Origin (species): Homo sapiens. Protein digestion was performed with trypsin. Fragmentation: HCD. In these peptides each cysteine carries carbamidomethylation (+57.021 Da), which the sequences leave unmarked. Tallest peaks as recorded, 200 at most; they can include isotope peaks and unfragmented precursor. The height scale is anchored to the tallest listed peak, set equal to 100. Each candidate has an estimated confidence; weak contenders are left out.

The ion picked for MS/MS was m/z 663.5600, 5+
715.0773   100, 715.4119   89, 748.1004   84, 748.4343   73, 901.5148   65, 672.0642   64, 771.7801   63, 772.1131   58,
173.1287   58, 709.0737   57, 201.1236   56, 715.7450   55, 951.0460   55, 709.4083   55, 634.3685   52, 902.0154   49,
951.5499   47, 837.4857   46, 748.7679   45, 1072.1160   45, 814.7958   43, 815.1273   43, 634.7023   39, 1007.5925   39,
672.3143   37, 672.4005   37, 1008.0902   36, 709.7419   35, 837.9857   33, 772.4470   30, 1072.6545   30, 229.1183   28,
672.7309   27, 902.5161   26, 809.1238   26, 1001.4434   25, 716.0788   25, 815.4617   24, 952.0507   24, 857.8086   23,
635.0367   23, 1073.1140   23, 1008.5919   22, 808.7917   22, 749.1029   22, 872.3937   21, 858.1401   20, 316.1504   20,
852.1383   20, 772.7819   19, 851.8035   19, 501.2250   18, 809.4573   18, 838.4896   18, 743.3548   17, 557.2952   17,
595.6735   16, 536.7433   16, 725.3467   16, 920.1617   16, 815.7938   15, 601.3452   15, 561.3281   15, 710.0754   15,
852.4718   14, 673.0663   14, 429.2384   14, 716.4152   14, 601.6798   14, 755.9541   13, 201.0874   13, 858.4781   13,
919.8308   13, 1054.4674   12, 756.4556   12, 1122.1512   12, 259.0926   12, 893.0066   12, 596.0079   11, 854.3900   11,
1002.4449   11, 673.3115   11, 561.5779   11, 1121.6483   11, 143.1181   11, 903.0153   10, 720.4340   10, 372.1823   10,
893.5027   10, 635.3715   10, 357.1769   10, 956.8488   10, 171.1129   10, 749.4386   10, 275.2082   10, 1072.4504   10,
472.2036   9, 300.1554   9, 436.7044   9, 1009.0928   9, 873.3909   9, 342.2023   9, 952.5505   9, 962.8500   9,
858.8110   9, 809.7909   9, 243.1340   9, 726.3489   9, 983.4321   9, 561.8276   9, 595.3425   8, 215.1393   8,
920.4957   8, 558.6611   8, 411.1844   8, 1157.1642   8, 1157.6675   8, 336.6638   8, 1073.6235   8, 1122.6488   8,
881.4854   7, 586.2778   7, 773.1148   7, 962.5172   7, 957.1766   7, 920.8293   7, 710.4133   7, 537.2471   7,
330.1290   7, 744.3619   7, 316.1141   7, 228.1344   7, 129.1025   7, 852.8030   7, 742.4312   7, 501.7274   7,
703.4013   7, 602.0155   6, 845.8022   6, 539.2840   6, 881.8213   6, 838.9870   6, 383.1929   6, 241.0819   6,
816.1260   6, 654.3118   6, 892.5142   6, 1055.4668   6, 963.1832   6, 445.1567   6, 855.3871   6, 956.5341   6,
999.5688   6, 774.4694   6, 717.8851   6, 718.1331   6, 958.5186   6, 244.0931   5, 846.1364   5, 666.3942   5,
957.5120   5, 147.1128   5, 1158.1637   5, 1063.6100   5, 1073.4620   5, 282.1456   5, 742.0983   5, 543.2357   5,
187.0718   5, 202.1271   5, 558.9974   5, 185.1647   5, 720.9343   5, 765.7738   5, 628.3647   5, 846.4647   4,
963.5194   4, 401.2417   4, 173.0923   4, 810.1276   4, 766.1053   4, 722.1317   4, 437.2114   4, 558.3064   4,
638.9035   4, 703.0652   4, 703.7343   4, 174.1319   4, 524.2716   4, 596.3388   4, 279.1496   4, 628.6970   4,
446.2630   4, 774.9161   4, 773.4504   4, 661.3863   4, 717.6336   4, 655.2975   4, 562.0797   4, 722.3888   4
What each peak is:
- 129.1025: y1-H2O
- 143.1181: AV-CO internal
- 147.1128: y1
- 171.1129: AV internal
- 173.0923: AE-CO internal
- 173.1287: a2
- 174.1319: a2+i
- 187.0718: DA internal
- 201.0874: AE internal
- 201.1236: b2
- 202.1271: b2+i
- 215.1393: EL-CO internal
- 228.1344: VQ internal
- 229.1183: DL internal
- 241.0819: EE-H2O internal
- 243.1340: EL internal
- 244.0931: QD internal
- 259.0926: EE internal
- 275.2082: y2
- 282.1456: EAV-H2O internal
- 300.1554: EAV internal
- 316.1141: DAE internal
- 316.1504: b3
- 330.1290: AEE internal
- 342.2023: VEL internal
- 357.1769: DLQ internal
- 401.2417: a4
- 429.2384: b4
- 445.1567: DAEE internal
- 472.2036: DLQD internal
- 539.2840: b5-H2O
- 557.2952: b5
- 558.6611: y13(3+)
- 558.9974: y13(3+)+i
- 601.3452: y14(3+)
- 601.6798: y14(3+)+i
- 602.0155: y14(3+)+2i
- 634.3685: y15(3+)
- 634.7023: y15(3+)+i
- 635.0367: y15(3+)+2i
- 635.3715: y15(3+)+3i
- 638.9035: y10(2+)
- 654.3118: b6-H2O
- 655.2975: b6-NH3
- 661.3863: y5
- 672.0642: y16(3+)
- 672.3143: b6
- 672.4005: y16(3+)+i
- 672.7309: y16(3+)+2i
- 673.0663: y16(3+)+3i
- 715.0773: y17(3+)
- 715.4119: y17(3+)+i
- 715.7450: y17(3+)+2i
- 716.0788: y17(3+)+3i
- 720.4340: y11(2+)
- 720.9343: y11(2+)+i
- 725.3467: b7-H2O
- 726.3489: b7-H2O+i
- 743.3548: b7
- 744.3619: b7+i
- 748.1004: y18(3+)
- 748.4343: y18(3+)+i
- 748.7679: y18(3+)+2i
- 749.1029: y18(3+)+3i
- 755.9541: y12(2+)
- 756.4556: y12(2+)+i
- 771.7801: y19(3+)
- 772.1131: y19(3+)+i
- 772.4470: y19(3+)+2i
- 772.7819: y19(3+)+3i
- 774.4694: y6
- 814.7958: y20(3+)
- 815.1273: y20(3+)+i
- 815.4617: y20(3+)+2i
- 815.7938: y20(3+)+3i
- 837.4857: y13(2+)
- 837.9857: y13(2+)+i
- 838.4896: y13(2+)+2i
- 838.9870: y13(2+)+3i
- 854.3900: b8-H2O
- 855.3871: b8-H2O+i
- 857.8086: y21(3+)
- 858.1401: y21(3+)+i
- 858.4781: y21(3+)+2i
- 858.8110: y21(3+)+3i
- 872.3937: b8
- 873.3909: b8+i
- 881.4854: y22(3+)
- 881.8213: y22(3+)+i
- 892.5142: y14-H2O(2+)
- 893.0066: y14-NH3(2+)
- 893.5027: y14-NH3(2+)+i
- 901.5148: y14(2+)
- 902.0154: y14(2+)+i
- 902.5161: y14(2+)+2i
- 903.0153: y14(2+)+3i
- 919.8308: y23(3+)
- 920.1617: y23(3+)+i
- 920.4957: y23(3+)+2i
- 920.8293: y23(3+)+3i
- 951.0460: y15(2+)
- 951.5499: y15(2+)+i
- 952.0507: y15(2+)+2i
- 952.5505: y15(2+)+3i
- 962.5172: y24(3+)
- 962.8500: y24(3+)+i
- 963.1832: y24(3+)+2i
- 963.5194: y24(3+)+3i
- 983.4321: b9-H2O
- 1001.4434: b9
- 1002.4449: b9+i
- 1007.5925: y16(2+)
- 1008.0902: y16(2+)+i
- 1008.5919: y16(2+)+2i
- 1009.0928: y16(2+)+3i
- 1054.4674: b10-H2O
- 1055.4668: b10-H2O+i
- 1072.1160: y17(2+)
- 1121.6483: y18(2+)
- 1122.1512: y18(2+)+i
- 1122.6488: y18(2+)+2i
- 1157.1642: y19(2+)
- 1157.6675: y19(2+)+i
- 1158.1637: y19(2+)+2i
Proposed peptides:
- TVDLQDAEEAVELVQYAYFKKVLEKEKK (confident, 99%)
Modifications: none
Formula: C151H241N35O48
Precursor neutral mass: 3312.764 Da